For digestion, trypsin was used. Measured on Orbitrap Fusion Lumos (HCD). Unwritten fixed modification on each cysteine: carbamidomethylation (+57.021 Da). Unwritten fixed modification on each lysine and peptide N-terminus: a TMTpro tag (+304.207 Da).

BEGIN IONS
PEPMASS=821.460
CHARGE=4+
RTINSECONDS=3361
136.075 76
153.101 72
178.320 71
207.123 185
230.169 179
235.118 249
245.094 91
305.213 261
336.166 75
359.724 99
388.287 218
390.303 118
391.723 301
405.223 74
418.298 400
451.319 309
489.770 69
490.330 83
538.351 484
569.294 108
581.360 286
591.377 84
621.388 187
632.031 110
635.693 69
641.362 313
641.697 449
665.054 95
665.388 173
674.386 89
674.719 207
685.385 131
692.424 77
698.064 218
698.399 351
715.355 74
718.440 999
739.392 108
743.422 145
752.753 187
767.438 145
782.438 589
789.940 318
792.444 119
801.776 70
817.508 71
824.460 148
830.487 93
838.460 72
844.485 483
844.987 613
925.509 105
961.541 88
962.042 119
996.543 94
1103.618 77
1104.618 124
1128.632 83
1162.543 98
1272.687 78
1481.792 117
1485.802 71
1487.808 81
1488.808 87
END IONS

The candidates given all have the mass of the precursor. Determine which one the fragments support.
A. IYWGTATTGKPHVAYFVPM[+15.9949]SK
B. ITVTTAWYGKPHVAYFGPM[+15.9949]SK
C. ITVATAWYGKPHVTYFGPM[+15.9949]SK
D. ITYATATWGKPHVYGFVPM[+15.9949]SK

Option A. Matched b and y ions by option: 16 for A, 7 for B, 6 for C and 6 for D.

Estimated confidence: confident, 99%
Assigned peaks: 136.075 -> immonium Y; 305.213 -> intact tag; 359.724 -> y4-CH4SO²⁺; 390.303 -> a1; 391.723 -> y4²⁺; 405.223 -> int(PHVA); 418.298 -> b1; 451.319 -> y1; 538.351 -> y2; 581.360 -> b2; 591.377 -> int(TGK); 621.388 -> y3-CH4SO; 641.362 -> b12³⁺; 641.697 -> b12³⁺+i; 674.386 -> b13³⁺; 674.719 -> b13³⁺+i; 685.385 -> y3; 692.424 -> int(TTGK); 698.064 -> b14³⁺; 698.399 -> b14³⁺+i; 715.355 -> int(PHVAYF); 718.440 -> y4-CH4SO; 767.438 -> b3; 782.438 -> y4; 817.508 -> y5-CH4SO; 824.460 -> b4; 844.485 -> b10²⁺; 844.987 -> b10²⁺+i; 925.509 -> b5; 961.541 -> b12²⁺; 962.042 -> b12²⁺+i; 996.543 -> b6